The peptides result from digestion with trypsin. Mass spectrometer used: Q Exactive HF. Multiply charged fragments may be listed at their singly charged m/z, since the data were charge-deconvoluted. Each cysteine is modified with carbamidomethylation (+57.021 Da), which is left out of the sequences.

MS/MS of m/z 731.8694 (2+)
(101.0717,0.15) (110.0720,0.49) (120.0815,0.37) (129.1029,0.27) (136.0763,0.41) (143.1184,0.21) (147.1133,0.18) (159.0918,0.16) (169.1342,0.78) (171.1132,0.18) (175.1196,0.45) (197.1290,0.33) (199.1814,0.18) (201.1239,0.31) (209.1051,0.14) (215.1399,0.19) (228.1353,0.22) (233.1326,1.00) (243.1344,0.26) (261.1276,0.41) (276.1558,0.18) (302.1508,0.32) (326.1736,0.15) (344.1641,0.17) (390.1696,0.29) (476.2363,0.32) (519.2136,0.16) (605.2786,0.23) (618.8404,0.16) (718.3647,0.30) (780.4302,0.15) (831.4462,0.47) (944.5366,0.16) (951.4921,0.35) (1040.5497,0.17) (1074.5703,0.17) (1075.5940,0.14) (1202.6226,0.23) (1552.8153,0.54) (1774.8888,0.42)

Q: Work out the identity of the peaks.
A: 147.11 y1; 276.16 y2; 476.24 y4; 605.28 y5; 718.36 y6; 831.45 y7; 944.54 y8; 1202.62 y10; 261.13 b2; 390.17 b3; 519.21 b4; 129.10 y1-H2O; 197.13 b2-CH4SO; 326.17 b3-CH4SO; 233.13 a2

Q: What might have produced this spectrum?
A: {"M[Oxidation]IEEILLEAEEK": "confident, 99%"}

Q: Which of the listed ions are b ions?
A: b2, b3 and b4.